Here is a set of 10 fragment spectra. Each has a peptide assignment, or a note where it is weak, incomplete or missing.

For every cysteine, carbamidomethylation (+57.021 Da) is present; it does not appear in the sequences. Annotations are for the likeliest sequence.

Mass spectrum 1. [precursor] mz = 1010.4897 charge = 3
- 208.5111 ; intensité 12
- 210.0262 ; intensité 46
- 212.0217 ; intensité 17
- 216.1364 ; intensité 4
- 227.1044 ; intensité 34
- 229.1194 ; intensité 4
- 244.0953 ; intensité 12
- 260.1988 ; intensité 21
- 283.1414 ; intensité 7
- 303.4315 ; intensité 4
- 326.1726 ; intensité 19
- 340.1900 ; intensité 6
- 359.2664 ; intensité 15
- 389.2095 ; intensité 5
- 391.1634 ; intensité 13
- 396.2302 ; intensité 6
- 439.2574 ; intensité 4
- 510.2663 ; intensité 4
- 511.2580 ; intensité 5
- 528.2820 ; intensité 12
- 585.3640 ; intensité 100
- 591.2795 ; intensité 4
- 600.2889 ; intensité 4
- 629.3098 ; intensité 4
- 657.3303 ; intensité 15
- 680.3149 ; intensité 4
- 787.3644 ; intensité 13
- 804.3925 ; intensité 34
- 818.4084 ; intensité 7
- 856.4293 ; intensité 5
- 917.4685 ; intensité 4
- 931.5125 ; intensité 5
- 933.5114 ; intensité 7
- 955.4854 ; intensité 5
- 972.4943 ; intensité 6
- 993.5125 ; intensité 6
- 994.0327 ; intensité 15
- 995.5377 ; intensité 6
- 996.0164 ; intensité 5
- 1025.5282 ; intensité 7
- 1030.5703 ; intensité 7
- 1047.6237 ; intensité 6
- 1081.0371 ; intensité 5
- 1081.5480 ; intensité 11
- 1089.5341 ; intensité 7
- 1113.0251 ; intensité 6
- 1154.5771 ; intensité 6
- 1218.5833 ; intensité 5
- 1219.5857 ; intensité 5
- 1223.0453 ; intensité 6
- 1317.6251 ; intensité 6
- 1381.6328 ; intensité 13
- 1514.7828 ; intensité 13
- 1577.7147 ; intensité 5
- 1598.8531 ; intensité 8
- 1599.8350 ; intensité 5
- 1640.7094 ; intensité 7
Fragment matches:
260.1988 y2
359.2664 y3
585.3640 y5
1089.5341 y10
1218.5833 y11
1381.6328 y12
1113.0251 y20²⁺
229.1194 b2
528.2820 b5
657.3303 b6
804.3925 b7
1025.5282 y10-CH4SO
1154.5771 y11-CH4SO
1081.0371 y20-CH4SO²⁺
396.2302 b4-H2O
510.2663 b5-H2O
511.2580 b5-NH3
787.3644 b7-NH3
216.1364 int(SK)
227.1044 int(PE)
244.0953 int(NE)
326.1726 int(PEV)
340.1900 int(PEI)
391.1634 int(NEF)
439.2574 int(PEVL)
1081.5480 y20-CH4SO²⁺ M+1
1219.5857 y11 M+1
Best candidate: LDGKNEFPEISTTSKYEANM(ox)GDPEVLK with an M+1 precursor
Match confidence: probable
Modified residues: oxidation on M20
Molecular formula: C131H206N32O48S
Explained intensity: 62%

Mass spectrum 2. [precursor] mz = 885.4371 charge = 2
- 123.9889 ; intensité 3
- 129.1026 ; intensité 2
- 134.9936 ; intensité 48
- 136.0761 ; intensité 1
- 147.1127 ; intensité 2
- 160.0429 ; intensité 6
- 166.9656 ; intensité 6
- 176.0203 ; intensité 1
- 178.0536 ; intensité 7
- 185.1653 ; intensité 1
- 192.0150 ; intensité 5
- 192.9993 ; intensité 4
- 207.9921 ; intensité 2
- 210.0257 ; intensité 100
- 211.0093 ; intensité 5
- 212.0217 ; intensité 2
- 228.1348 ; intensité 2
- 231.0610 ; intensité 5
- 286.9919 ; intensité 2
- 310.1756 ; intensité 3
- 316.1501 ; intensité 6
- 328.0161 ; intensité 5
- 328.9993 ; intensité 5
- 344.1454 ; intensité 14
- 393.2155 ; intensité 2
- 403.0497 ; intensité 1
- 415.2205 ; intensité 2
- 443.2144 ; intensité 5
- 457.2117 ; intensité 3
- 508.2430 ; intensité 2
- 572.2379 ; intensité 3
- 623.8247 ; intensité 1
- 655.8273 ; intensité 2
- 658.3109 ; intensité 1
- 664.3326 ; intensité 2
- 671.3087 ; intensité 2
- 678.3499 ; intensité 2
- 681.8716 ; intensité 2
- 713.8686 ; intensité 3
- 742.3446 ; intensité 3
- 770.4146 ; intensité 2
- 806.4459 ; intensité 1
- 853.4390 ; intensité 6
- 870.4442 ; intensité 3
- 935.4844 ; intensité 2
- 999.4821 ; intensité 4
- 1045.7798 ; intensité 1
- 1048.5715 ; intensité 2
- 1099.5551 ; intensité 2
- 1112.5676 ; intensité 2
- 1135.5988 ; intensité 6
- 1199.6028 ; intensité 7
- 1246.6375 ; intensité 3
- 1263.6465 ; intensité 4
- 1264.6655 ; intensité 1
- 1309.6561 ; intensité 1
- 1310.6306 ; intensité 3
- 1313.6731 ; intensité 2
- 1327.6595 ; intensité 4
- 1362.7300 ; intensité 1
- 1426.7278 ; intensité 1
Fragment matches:
147.1127 y1
310.1756 y2
457.2117 y3
572.2379 y4
671.3087 y5
742.3446 y6
870.4442 y7
999.4821 y8
1112.5676 y9
1199.6028 y10
1327.6595 y11
664.3326 y11²⁺
1426.7278 y12
713.8686 y12²⁺
770.4146 y13²⁺
231.0610 b2
344.1454 b3
443.2144 b4
658.3109 b6
1099.5551 b10
1313.6731 b12
129.1026 y1-H2O
393.2155 y3-CH4SO
508.2430 y4-CH4SO
678.3499 y6-CH4SO
806.4459 y7-CH4SO
935.4844 y8-CH4SO
1048.5715 y9-CH4SO
1135.5988 y10-CH4SO
1309.6561 y11-H2O
1310.6306 y11-NH3
655.8273 y11-NH3²⁺
1362.7300 y12-CH4SO
681.8716 y12-CH4SO²⁺
316.1501 a3
415.2205 a4
853.4390 prec-CH4SO²⁺
136.0761 Y immonium
Best candidate: N(deam)DIVQSLEKAVDM(ox)YK
Match confidence: confident
Modified residues: deamidation on N1 and oxidation on M13
Molecular formula: C76H124N18O28S
Explained intensity: 35%

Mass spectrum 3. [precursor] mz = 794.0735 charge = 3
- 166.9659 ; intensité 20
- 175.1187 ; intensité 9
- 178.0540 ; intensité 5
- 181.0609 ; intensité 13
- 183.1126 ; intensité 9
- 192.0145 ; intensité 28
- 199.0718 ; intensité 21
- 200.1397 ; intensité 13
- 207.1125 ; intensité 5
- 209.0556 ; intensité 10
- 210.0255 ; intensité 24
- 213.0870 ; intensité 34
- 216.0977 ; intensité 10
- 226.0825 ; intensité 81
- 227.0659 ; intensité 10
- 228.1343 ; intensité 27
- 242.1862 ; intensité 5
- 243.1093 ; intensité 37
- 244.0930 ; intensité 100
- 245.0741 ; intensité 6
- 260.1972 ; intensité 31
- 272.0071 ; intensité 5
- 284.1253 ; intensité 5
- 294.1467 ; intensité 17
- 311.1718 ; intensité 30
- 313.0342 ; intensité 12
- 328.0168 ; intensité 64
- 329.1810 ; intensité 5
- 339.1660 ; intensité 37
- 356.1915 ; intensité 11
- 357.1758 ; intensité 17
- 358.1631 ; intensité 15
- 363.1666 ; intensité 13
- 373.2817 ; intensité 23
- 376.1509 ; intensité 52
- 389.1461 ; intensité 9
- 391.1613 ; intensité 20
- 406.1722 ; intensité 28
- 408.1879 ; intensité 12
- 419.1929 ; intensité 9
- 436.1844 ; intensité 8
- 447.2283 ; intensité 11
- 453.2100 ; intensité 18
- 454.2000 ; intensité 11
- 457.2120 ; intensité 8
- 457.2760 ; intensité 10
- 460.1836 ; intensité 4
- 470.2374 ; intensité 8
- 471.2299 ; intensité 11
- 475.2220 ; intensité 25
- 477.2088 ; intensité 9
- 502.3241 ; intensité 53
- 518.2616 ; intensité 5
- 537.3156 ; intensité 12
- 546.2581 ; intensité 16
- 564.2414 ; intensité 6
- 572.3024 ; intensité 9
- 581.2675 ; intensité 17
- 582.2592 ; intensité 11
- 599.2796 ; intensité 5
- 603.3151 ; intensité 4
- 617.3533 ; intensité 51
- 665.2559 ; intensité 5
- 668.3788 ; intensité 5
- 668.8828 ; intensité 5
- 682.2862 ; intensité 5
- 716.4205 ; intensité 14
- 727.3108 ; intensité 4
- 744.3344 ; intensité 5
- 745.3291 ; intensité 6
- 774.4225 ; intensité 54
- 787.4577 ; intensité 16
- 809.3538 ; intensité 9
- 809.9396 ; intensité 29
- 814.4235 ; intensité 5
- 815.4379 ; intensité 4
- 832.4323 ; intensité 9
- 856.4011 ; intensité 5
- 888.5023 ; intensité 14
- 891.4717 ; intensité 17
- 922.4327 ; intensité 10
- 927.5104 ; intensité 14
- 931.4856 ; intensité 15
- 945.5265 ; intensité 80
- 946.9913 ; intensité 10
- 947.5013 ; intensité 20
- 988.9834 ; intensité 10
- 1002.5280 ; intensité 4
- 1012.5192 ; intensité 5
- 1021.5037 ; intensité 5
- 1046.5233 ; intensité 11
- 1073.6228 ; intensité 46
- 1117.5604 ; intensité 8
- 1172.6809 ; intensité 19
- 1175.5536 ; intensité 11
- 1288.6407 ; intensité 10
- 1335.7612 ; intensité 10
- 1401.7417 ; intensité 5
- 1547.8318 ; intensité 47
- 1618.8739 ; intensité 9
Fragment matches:
260.1972 y2
373.2817 y3
502.3241 y4
617.3533 y5
716.4205 y6
787.4577 y7
888.5023 y8
945.5265 y9
1073.6228 y10
537.3156 y10²⁺
1172.6809 y11
1335.7612 y12
668.3788 y12²⁺
1547.8318 y14
774.4225 y14²⁺
1618.8739 y15
809.9396 y15²⁺
891.4717 y16²⁺
1012.5192 y18²⁺
244.0930 b2
357.1758 b3
599.2796 b5
1117.5604 b20²⁺
242.1862 y2-H2O
927.5104 y9-H2O
946.9913 y17-NH3²⁺
226.0825 b2-H2O
227.0659 b2-NH3
339.1660 b3-H2O
453.2100 b4-H2O
581.2675 b5-H2O
582.2592 b5-NH3
744.3344 b6-H2O
216.0977 a2
329.1810 a3
200.1397 int(NL-CO)
213.0870 int(PD)
228.1343 int(NL)
243.1093 int(NQ)
284.1253 int(APD)
356.1915 int(LNQ)
358.1631 int(N(deam)EL)
363.1666 int(QYA)
376.1509 int(PDY)
406.1722 int(NQY)
470.2374 int(NLNQ)
475.2220 int(PDYV)
477.2088 int(NQYA)
603.3151 int(PDYVK)
668.8828 y12²⁺ M+1
947.5013 y17-NH3²⁺ M+1
Best candidate: ENLNQYAPDYVKGTAVN(deam)ELIK
Match confidence: confident
Modified residues: deamidation on N17
Molecular formula: C106H166N26O36
Explained intensity: 68%

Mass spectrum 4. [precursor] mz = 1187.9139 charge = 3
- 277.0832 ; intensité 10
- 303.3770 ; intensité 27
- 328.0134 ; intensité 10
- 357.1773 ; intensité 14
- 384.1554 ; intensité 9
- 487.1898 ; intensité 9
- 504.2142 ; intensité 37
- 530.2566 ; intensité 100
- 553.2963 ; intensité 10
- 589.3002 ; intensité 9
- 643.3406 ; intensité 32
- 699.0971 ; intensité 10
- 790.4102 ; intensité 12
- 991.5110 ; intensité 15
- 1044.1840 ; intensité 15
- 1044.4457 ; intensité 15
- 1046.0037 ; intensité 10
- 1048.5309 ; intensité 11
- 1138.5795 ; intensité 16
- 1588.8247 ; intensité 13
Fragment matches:
530.2566 y5
643.3406 y6
790.4102 y7
1588.8247 y15
1138.5795 y21²⁺
357.1773 b3
504.2142 b4
487.1898 b4-NH3
553.2963 b5-CH4SO
277.0832 int(EM(ox))
Best candidate: LNEM(ox)IVYSFGDPSNNFKEGKNGLSIFLPNGDK with an M+1 precursor
Match confidence: possible

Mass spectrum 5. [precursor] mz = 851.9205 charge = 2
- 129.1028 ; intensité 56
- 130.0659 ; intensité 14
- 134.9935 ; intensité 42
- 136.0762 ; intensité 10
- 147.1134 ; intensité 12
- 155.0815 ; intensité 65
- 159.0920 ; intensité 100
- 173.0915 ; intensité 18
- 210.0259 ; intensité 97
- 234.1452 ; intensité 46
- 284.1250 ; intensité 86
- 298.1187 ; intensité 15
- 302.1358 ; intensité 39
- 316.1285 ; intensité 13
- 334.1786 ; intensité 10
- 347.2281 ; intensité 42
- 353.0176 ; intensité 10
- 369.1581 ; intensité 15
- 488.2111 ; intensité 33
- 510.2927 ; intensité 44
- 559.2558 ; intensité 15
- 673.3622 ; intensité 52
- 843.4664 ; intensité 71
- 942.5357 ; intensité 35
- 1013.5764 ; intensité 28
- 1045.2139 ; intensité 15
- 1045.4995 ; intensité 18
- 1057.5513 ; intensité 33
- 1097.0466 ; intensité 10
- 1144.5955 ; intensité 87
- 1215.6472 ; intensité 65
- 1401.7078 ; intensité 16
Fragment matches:
147.1134 y1
234.1452 y2
347.2281 y3
510.2927 y4
673.3622 y5
843.4664 y7
942.5357 y8
1057.5513 y9
1144.5955 y10
1215.6472 y11
1401.7078 y12
173.0915 b2
302.1358 b3
488.2111 b4
559.2558 b5
129.1028 y1-H2O
155.0815 b2-H2O
284.1250 b3-H2O
298.1187 int(EW-H2O)
316.1285 int(EW)
334.1786 int(GIY)
136.0762 Y immonium
159.0920 W immonium
Best candidate: ATEWASDVGIYYLSK
Match confidence: confident
Modified residues: none
Molecular formula: C79H115N17O25
Explained intensity: 79%
Termini: one end was not made by the enzyme

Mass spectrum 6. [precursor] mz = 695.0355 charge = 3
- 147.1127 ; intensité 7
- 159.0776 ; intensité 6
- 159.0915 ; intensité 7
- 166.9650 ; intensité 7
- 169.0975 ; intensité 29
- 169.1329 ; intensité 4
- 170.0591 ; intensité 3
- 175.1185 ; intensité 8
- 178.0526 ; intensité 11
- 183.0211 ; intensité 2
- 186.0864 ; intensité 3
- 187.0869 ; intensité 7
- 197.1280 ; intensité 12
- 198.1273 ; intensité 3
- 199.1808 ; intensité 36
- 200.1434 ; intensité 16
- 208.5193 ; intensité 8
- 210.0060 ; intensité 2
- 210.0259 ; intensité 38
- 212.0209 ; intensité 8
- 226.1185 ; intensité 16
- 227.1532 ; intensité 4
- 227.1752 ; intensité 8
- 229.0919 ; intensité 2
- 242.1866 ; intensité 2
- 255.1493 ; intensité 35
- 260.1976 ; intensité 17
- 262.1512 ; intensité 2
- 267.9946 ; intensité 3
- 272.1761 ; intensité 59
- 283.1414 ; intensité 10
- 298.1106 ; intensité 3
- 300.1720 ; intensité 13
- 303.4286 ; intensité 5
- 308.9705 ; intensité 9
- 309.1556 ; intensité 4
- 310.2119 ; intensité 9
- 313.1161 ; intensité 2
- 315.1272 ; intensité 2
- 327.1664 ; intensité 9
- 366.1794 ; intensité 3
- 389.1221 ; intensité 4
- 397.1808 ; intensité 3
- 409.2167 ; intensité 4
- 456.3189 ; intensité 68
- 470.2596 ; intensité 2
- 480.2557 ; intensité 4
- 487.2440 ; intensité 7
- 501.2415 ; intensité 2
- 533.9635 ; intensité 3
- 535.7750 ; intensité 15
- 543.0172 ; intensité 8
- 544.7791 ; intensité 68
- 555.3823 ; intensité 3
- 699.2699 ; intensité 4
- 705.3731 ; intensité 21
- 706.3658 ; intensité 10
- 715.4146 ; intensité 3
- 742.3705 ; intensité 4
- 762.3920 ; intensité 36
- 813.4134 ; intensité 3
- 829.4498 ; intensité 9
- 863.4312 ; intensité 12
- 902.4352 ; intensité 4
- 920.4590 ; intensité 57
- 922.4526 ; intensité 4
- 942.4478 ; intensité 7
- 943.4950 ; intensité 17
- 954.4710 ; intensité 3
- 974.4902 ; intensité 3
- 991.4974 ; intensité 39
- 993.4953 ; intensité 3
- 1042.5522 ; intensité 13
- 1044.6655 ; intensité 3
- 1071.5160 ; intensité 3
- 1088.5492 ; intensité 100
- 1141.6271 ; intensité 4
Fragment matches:
147.1127 y1
260.1976 y2
456.3189 y4
555.3823 y5
715.4146 y6
829.4498 y7
943.4950 y8
1042.5522 y9
1141.6271 y10
227.1752 b2
470.2596 b5
742.3705 b8
813.4134 b9
942.4478 b10
242.1866 y2-H2O
920.4590 y18-NH3²⁺
199.1808 a2
310.2119 int(PVL)
315.1272 int(NAE)
389.1221 int(NNC)
Best candidate: LIGN(deam)ASANAEVVNNCVPVLK
Match confidence: probable
Runners-up: LIGNASAN(deam)AEVVNNCVPVLK, unlikely
Localization is not certain.
Modified residues: deamidation on N4
Molecular formula: C89H151N25O30S
Explained intensity: 28%

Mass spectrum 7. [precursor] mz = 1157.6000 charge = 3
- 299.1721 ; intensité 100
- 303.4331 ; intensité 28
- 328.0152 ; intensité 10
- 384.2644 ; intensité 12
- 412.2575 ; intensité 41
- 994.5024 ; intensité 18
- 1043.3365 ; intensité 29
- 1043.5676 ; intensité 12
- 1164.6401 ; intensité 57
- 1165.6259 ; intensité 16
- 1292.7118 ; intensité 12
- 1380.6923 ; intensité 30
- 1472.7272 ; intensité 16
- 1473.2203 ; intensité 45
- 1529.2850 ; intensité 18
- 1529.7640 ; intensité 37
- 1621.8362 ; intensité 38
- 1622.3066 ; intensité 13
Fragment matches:
994.5024 y8
1164.6401 y10
1292.7118 y11
1380.6923 y24²⁺
1473.2203 y26²⁺
1529.7640 y27²⁺
1621.8362 y29²⁺
299.1721 b3
412.2575 b4
384.2644 a4
Best candidate: VQAIINALQESGRTYTAN(deam)DMKGIETFTEVLR with an M+1 precursor
Match confidence: possible
Runners-up: VQAIINALQ(deam)ESGRTYTANDMKGIETFTEVLR with an M+1 precursor, unlikely; VQAIIN(deam)ALQESGRTYTANDMKGIETFTEVLR with an M+1 precursor, unlikely

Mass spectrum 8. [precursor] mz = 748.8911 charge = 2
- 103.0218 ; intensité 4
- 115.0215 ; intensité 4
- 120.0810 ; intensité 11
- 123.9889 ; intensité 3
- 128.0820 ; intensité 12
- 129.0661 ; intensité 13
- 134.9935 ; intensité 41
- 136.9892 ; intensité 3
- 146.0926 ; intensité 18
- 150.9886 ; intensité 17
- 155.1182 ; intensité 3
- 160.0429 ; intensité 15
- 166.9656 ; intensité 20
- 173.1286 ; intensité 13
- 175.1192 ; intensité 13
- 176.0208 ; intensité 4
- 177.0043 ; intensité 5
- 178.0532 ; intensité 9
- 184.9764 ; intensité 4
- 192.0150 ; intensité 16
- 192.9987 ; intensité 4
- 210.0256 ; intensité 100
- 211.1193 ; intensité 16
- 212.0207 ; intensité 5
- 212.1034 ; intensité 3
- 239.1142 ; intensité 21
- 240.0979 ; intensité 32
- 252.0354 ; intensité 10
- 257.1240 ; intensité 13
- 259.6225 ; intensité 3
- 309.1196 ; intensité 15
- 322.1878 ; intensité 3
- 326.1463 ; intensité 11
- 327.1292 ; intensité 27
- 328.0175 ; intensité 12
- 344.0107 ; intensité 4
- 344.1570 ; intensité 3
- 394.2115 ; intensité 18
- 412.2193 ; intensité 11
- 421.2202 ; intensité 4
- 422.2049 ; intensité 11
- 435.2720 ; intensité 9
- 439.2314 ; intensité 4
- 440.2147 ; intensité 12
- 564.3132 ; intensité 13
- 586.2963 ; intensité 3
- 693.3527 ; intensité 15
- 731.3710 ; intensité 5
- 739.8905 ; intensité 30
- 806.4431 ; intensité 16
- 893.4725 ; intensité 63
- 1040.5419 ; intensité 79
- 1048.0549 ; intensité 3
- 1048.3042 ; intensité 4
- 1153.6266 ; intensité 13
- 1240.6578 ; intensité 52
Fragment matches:
175.1192 y1
322.1878 y2
435.2720 y3
564.3132 y4
693.3527 y5
806.4431 y6
893.4725 y7
1040.5419 y8
1153.6266 y9
1240.6578 y10
257.1240 b2
344.1570 b3
239.1142 b2-H2O
240.0979 b2-NH3
326.1463 b3-H2O
327.1292 b3-NH3
439.2314 b4-H2O
440.2147 b4-NH3
586.2963 b5-H2O
739.8905 prec-H2O²⁺
120.0810 F immonium
Best candidate: QQSIFSLEELFR
Match confidence: confident
Modified residues: none
Molecular formula: C68H105N17O21
Explained intensity: 51%
Termini: one end was not made by the enzyme

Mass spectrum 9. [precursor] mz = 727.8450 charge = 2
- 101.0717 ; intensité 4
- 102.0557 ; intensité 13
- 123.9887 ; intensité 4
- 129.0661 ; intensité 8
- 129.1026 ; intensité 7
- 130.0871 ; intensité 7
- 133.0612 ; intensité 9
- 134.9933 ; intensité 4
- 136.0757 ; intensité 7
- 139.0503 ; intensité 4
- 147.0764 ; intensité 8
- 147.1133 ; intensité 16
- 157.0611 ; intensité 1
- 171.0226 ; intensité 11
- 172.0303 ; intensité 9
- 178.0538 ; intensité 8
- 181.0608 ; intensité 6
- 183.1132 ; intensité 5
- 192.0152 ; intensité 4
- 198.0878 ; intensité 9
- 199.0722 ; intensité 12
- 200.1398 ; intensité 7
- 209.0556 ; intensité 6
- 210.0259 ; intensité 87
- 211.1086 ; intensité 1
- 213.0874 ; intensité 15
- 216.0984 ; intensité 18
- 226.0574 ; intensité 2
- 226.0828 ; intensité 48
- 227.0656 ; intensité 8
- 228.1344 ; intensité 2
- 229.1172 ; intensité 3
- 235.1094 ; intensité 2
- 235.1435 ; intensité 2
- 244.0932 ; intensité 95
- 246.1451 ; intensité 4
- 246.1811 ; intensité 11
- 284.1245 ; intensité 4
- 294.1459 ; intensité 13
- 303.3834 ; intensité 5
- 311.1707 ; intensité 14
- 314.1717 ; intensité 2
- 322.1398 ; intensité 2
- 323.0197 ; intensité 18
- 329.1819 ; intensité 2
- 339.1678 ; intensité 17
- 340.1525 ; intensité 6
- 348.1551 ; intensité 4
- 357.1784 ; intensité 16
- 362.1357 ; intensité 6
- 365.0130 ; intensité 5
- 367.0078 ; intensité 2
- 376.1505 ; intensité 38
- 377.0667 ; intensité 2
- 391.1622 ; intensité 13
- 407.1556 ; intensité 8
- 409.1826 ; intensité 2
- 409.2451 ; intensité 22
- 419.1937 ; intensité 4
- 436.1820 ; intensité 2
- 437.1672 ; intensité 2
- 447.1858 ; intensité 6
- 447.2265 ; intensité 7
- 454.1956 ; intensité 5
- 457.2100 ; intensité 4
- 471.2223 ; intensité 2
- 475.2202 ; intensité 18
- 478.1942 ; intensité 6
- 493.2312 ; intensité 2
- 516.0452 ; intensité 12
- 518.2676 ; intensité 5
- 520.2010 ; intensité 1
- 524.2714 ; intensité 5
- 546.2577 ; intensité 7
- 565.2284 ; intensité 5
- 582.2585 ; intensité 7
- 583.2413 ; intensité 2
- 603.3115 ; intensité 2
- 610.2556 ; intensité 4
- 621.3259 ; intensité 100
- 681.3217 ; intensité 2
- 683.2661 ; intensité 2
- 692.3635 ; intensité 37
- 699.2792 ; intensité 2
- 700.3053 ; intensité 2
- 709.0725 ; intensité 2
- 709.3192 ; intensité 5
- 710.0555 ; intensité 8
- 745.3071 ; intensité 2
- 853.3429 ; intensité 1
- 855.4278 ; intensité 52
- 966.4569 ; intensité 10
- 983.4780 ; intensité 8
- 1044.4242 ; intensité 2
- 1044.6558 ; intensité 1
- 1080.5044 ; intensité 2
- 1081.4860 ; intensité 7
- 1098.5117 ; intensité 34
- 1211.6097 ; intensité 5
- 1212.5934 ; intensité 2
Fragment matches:
147.1133 y1
246.1811 y2
409.2451 y3
524.2714 y4
621.3259 y5
692.3635 y6
855.4278 y7
983.4780 y8
1098.5117 y9
244.0932 b2
357.1784 b3
129.1026 y1-H2O
130.0871 y1-NH3
603.3115 y5-H2O
966.4569 y8-NH3
1080.5044 y9-H2O
1081.4860 y9-NH3
226.0828 b2-H2O
227.0656 b2-NH3
339.1678 b3-H2O
340.1525 b3-NH3
454.1956 b4-H2O
582.2585 b5-H2O
583.2413 b5-NH3
102.0557 a1
216.0984 a2
329.1819 a3
200.1398 int(NL-CO)
213.0874 int(PD)
228.1344 int(NL)
229.1172 int(LN(deam))
235.1094 int(YA)
284.1245 int(APD)
376.1505 int(PDY)
407.1556 int(N(deam)QY)
447.1858 int(YAPD)
471.2223 int(NLN(deam)Q)
475.2202 int(PDYV)
478.1942 int(N(deam)QYA)
101.0717 Q immonium
136.0757 Y immonium
Best candidate: ENLN(deam)QYAPDYVK
Match confidence: probable
Runners-up: ENLNQ(deam)YAPDYVK, unlikely
Localization is not certain.
Modified residues: deamidation on N4
Molecular formula: C65H95N15O23
Explained intensity: 64%

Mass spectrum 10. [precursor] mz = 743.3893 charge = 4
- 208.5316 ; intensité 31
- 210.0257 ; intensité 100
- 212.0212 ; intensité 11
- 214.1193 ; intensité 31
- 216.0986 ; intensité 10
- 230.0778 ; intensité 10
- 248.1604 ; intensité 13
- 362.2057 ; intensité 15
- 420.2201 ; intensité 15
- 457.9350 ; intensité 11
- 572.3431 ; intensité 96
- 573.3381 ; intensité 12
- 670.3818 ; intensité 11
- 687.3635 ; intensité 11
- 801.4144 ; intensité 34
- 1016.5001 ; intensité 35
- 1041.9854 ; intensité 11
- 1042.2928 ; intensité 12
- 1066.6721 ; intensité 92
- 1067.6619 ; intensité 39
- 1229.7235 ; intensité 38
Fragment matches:
248.1604 y2
362.2057 y3
572.3431 y5
687.3635 y6
801.4144 y7
1016.5001 y9
214.1193 b2
Best candidate: VNTDNLSNKIKNLSNLGQSQNDPLNTK with an M+1 precursor
Match confidence: likely

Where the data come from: Proteins were cut into peptides with trypsin. Peptides were fragmented with HCD and the spectra were recorded on Q Exactive HF.